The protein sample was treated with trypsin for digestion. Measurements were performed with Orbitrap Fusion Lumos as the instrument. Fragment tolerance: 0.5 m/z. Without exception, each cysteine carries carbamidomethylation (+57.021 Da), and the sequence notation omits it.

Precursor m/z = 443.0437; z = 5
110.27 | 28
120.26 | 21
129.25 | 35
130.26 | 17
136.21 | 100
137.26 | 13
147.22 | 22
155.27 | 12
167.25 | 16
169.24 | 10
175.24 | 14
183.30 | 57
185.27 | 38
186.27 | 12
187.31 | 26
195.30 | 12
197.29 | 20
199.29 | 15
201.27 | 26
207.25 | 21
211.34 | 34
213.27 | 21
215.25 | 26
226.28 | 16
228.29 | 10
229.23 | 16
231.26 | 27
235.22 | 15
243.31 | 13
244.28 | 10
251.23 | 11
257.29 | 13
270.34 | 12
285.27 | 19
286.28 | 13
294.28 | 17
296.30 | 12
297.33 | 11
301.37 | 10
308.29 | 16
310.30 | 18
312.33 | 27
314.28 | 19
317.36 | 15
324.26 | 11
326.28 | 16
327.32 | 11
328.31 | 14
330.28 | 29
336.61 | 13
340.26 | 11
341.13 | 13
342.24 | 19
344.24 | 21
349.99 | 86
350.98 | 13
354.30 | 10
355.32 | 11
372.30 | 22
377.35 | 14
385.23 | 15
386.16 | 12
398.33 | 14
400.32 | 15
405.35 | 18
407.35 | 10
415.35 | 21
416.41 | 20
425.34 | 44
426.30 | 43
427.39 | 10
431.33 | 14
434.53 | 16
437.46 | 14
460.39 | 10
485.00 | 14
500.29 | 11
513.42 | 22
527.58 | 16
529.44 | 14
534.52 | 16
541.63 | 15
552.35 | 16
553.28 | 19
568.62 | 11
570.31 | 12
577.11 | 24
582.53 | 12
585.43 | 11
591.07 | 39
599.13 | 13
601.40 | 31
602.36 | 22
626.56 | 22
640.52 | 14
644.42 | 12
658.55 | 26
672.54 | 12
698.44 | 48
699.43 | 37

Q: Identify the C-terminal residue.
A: Lysine, written K.

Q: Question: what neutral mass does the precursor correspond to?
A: Using (m/z − 1.00728) × 5, the mass is 2210.182 Da.

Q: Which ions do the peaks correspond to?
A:
- 147.22: y1
- 294.28: y2
- 431.33: y3
- 601.40: y5
- 698.44: y6
- 349.99: y6^2
- 213.27: b2
- 534.52: b9^2
- 591.07: b10^2
- 640.52: b11^2
- 185.27: a2 or b3^2
- 136.21: imm Y

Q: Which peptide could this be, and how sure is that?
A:
1. VLRDDENKPLVYAPGLHFK, probability 99%

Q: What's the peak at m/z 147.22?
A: What appears at m/z 147.22 is y1, namely the last residue (K), charge 1+.

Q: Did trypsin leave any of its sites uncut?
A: Yes; the enzyme missed 1, after R3.

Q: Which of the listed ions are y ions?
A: y1, y2, y3, y5 and y6.